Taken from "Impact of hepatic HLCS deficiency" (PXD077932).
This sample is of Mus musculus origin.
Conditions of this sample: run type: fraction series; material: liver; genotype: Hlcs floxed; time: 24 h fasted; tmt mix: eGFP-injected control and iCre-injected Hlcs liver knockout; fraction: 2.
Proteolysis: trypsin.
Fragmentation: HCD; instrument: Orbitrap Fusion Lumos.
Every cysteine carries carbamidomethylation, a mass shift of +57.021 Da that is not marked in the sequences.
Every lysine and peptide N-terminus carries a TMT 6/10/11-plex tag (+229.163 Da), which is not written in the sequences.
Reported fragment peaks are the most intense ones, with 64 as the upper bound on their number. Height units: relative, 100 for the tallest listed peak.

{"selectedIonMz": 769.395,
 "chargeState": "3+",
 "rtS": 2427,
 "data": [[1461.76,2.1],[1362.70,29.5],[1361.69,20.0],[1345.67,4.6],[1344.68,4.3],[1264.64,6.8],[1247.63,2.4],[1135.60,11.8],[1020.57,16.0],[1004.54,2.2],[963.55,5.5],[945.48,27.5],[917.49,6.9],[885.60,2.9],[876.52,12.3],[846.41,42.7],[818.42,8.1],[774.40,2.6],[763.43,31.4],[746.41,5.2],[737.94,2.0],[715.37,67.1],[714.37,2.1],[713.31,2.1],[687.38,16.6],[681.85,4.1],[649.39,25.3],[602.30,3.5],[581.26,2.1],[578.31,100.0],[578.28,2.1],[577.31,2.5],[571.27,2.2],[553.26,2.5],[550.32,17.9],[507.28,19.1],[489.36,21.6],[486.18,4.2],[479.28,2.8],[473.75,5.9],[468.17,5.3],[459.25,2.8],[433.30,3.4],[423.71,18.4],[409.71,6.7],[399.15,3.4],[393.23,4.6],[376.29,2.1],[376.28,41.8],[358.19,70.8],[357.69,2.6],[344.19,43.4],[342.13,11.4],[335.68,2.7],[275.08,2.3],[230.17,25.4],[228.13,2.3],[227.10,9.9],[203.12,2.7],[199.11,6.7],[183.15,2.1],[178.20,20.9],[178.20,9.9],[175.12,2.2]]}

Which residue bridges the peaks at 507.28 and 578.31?
The peaks are 71.03 apart, matching alanine (A) with residue mass 71.04.

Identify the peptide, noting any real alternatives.
YNAHMVPEDGSLNCLK (prob. 0.99)

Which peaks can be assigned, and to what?
b3 at 578.31 | b4++ at 358.19 | b4 at 715.37 | b5 at 846.41 | y1 at 376.28 | y4 at 763.43 | y10 isotope at 1362.70 | b6 at 945.48 | tag ion at 230.17 | y3 at 649.39 | y2 at 489.36 | y10 at 1361.69 | b2 at 507.28 | b5++ at 423.71 | a3 at 550.32 | a4 at 687.38 | y7 at 1020.57 | y5 at 876.52 | y8 at 1135.60 | internal PED at 342.13 | internal PE at 227.10 | a5 at 818.42 | a6 at 917.49 | y9 at 1264.64 | internal PE-CO at 199.11 | y6 at 963.55 | y4-NH3 at 746.41 | b1 at 393.23 | internal PEDGS at 486.18 | internal PEDG at 399.15 | a2 at 479.28 | internal LN at 228.13 | internal NC at 275.08